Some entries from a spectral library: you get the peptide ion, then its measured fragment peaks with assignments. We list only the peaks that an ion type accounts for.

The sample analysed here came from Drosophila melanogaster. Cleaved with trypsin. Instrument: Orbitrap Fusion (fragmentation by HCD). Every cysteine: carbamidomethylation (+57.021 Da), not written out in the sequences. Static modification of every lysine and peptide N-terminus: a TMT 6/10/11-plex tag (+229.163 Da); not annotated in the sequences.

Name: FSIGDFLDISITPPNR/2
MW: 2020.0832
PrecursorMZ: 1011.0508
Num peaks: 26
120.0807 32 immonium F
175.1187 39 y1
201.1229 11 internal-SI
230.1698 100 intact tag
349.2438 30 a1
369.1875 16 y3-NH3
377.2378 46 b1
436.2758 20 a2
464.2698 59 b2
466.2398 63 y4-NH3
483.2664 65 y4
549.3604 13 a3
577.3548 19 b3
584.3148 14 y5
634.3756 9 b4
749.4021 61 b5
896.4694 28 b6
897.5158 83 y8
1124.5781 63 b8
1237.6632 14 b9
1272.6930 37 y11
1306.6846 10 b10-H2O
1324.6927 18 b10
1444.7427 29 y13
1557.8311 9 y14
1644.8545 20 y15
Posterior probability: 99%

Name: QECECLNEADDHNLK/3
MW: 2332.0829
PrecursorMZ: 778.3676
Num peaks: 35
110.0712 100 immonium H
133.0429 35 immonium C(cam)
225.0978 10 internal-DH-CO
230.1698 57 intact tag
244.0925 8 internal-NE
252.1087 13 internal-HN
253.0928 17 internal-DH
290.0804 12 internal-EC
330.2338 10 a1
358.2281 21 b1
370.7341 16 y4++
376.2754 55 y1
459.2770 8 a2
487.2710 33 b2
489.3597 49 y2
586.3771 9 y3-NH3
603.4025 72 y3
619.3075 8 a3
647.3041 25 b3
740.4613 24 y4
748.3492 16 a4
776.3437 52 b4
855.4886 11 y5
908.3799 23 a5
936.3749 49 b5
970.5130 12 y6
1041.5509 10 y7
1049.4585 18 b6
1163.5021 10 b7
1164.4994 13 b7 iso1
1292.5404 10 b8
1478.6071 7 b10
1479.6101 7 b10 iso1
1593.6342 12 b11
1594.6383 14 b11 iso1
Posterior probability: 99%

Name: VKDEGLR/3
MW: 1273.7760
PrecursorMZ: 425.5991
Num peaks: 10
112.0869 13 immonium R-NH3
158.0921 29 y1-NH3
175.1187 100 y1
230.1696 91 intact tag
345.2238 24 y3
401.2647 43 b3++
465.7862 24 b4++
473.7794 9 y6++
474.2661 39 y4
494.2967 50 b5++
Posterior probability: 99%